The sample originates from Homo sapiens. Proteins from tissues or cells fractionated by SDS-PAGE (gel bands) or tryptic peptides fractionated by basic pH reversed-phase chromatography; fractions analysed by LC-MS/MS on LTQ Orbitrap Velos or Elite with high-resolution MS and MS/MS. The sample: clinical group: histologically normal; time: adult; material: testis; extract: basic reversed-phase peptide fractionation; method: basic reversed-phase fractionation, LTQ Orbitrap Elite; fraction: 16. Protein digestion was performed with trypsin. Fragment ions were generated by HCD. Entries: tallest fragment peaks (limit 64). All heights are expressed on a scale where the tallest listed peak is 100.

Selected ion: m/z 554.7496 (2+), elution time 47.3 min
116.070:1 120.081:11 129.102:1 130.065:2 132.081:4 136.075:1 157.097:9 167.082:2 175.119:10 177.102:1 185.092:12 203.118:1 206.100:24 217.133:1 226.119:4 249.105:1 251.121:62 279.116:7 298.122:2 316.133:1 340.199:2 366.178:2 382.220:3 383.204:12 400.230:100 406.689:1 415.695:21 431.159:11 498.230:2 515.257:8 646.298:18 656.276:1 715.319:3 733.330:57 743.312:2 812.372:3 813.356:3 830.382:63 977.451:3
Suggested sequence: MFPSMDPQR
Reliability: 0.99
Explained intensity: 90%; Bonds covered: 7 of 8; From protein: Acrosomal protein KIAA1210 (KIAA1210, Q9ULL0); Position in protein: 246-254; Precursor neutral mass: 1107.485 Da; Residues the ladder does not order: P7-Q8
Fragment assignments:
m/z 120.08: imm. F
m/z 157.10: int PS-CO
m/z 167.08: int PS-H2O
m/z 175.12: y1
m/z 185.09: int PS
m/z 226.12: int PQ
m/z 251.12: a2
m/z 279.12: b2
m/z 298.12: int PSM-H2O
m/z 316.13: int PSM
m/z 382.22: y3-H2O
m/z 383.20: y3-NH3
m/z 400.23: y3
m/z 406.69: y7-H2O 2+
m/z 415.70: y7 2+
m/z 431.16: int PSMD
m/z 498.23: y4-NH3
m/z 515.26: y4
m/z 646.30: y5
m/z 715.32: y6-H2O
m/z 733.33: y6
m/z 812.37: y7-H2O
m/z 813.36: y7-NH3
m/z 830.38: y7
m/z 977.45: y8